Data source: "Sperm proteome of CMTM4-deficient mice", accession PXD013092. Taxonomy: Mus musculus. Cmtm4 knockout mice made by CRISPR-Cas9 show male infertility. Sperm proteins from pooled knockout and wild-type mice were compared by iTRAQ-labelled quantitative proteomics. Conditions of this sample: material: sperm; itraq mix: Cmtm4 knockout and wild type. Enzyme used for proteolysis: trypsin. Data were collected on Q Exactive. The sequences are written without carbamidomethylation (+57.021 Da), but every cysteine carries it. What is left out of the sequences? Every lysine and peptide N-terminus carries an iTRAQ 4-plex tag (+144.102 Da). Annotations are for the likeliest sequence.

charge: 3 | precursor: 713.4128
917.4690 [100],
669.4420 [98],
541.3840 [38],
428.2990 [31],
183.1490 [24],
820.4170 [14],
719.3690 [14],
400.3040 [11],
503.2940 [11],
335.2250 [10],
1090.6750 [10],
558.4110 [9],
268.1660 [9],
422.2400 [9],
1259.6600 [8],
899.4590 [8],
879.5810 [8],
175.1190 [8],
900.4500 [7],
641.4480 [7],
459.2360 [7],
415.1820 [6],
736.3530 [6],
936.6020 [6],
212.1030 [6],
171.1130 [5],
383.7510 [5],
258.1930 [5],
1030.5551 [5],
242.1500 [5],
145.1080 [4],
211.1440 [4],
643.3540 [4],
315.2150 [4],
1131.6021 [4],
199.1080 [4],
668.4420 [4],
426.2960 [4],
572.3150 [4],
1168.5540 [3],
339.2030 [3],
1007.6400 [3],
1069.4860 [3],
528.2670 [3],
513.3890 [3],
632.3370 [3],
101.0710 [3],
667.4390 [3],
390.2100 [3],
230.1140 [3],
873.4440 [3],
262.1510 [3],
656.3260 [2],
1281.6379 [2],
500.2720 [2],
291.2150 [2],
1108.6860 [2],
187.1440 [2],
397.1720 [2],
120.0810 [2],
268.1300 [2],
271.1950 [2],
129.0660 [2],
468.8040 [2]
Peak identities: y1 175.1190, y2 262.1510, y3 390.2100, y4 503.2940, y5 632.3370, y6 719.3690, y7 820.4170, y8 917.4690, y8++ 459.2360, y9 1030.5551, y10 1131.6021, y12 1259.6600, b1 258.1930, b2 315.2150, b3 428.2990, b4 541.3840, b5 669.4420, b7 879.5810, b8 936.6020, b9 1007.6400, b10 1108.6860, y8-H2O 899.4590, y8-NH3 900.4500, b10-H2O 1090.6750, a3 400.3040, a4 513.3890, a5 641.4480, int GA 129.0660, int GI 171.1130, int PI-CO 183.1490, int PT 199.1080, int PI 211.1440, int GAT-H2O 212.1030, int GAT 230.1140, int LQ 242.1500, int PIG 268.1660, int LQP 339.2030, int PTSE 415.1820, int PTSEL 528.2670, int PTSELQ 656.3260, imm. Q 101.0710, intact tag 145.1080
Candidate: IGILQPIGATIPTSELQSR
ID confidence: 0.99
Other contenders: none found
Modified residues: only the fixed ones; Calculated mass: 2137.2229 Da; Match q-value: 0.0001; Source protein: Flavin-containing monooxygenase (Gm4846, B2RWH8); Species: Mus musculus; Measured neutral mass: 2137.217 Da; Termini: one end was not made by the enzyme